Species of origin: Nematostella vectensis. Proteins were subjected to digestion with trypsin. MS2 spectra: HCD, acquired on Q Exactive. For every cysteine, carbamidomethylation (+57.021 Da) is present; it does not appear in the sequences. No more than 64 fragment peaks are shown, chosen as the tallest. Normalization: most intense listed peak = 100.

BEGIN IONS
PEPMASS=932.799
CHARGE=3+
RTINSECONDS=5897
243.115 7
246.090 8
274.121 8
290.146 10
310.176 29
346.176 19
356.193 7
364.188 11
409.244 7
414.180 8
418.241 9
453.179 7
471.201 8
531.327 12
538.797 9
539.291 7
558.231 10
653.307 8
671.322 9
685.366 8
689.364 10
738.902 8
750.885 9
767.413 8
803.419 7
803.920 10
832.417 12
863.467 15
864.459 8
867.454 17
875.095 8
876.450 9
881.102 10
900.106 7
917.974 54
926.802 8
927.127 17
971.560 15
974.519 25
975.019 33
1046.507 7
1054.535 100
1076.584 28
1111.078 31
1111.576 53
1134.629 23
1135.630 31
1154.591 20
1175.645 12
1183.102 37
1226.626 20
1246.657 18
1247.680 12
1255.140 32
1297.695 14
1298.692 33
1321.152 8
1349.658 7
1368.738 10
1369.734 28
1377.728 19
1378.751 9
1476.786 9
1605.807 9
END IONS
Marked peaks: y_2 310.176, y_3 409.244, y_8 863.467, y_10 1076.584, y_10²⁺ 538.797, y_11 1175.645, y_13 1377.728, y_13²⁺ 689.364, y_14 1476.786, y_14²⁺ 738.902, y_15²⁺ 803.419, y_16²⁺ 867.454, y_17²⁺ 917.974, y_18²⁺ 974.519, y_19²⁺ 1054.535, y_20²⁺ 1111.078, y_21²⁺ 1154.591, y_22²⁺ 1183.102, y_23²⁺ 1226.626, y_24²⁺ 1255.140, b_5-H2O 414.180, b_6-H2O 471.201, b_7-H2O 558.231, b_8-H2O 671.322, precursor-H2O³⁺ 926.802, precursor-NH3³⁺ 927.127, int GMG 246.090, int IC 274.121, y_15²⁺ 13C 803.920, y_18²⁺ 13C 975.019, y_20²⁺ 13C 1111.576
Assignment: VGMGSGSICITQEVMAVGRPQGTAVYK
Match confidence: confident
Lower-ranked matches: nothing close
Modifications: only the fixed ones; Chemical formula: C118H198N34O38S3; Intensity explained: 62%; Precursor neutral mass: 2795.375 Da